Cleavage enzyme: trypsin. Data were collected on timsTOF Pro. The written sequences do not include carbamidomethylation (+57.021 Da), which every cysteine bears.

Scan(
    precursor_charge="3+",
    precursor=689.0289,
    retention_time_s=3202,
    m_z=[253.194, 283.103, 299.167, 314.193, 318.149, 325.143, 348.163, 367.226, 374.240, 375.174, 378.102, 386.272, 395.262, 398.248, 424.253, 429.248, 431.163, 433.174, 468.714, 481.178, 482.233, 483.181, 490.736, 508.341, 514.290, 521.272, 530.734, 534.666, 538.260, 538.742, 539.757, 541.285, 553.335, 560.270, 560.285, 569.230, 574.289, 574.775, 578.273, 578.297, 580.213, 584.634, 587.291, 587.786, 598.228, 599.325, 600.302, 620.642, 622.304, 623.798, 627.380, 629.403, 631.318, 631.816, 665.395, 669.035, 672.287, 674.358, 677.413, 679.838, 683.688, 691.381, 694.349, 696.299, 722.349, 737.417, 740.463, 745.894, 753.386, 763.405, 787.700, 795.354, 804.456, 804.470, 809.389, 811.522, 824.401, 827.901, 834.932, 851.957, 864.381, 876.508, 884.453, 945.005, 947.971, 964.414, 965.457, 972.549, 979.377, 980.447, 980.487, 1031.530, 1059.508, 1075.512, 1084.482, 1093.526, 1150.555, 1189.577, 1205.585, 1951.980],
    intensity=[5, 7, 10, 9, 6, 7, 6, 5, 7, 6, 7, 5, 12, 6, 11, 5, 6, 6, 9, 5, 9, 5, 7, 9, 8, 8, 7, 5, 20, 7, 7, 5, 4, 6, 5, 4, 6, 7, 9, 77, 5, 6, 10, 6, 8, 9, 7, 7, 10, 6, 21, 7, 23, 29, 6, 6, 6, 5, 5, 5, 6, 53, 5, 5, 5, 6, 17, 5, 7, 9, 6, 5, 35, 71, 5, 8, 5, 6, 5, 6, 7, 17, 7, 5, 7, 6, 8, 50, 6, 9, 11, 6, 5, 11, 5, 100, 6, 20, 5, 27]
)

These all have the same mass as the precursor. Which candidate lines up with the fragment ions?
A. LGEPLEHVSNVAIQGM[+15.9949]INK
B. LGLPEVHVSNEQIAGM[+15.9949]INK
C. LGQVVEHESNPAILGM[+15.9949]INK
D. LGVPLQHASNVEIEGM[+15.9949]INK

Result: C, LGQVVEHESNPAILGM[+15.9949]INK. Matching b and y ions: 6 for A, 5 for B, 12 for C and 5 for D.

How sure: 99%
Explained peaks: 299.167 b3, 318.149 internal LGM[+15.9949], 374.240 y3, 395.262 internal PAIL, 483.181 internal EHES, 521.272 y4, 538.260 b10-18^2+, 578.297 y5, 587.291 b11-17^2+, 622.304 b12-18^2+, 627.380 y6-64, 631.318 b12^2+, 631.816 b12^2+ iso1, 674.358 y6-17, 691.381 y6, 740.463 y7-64, 763.405 b7, 804.470 y7, 947.971 y17^2+, 972.549 y9, 1075.512 b10-18, 1093.526 b10, 1951.980 y18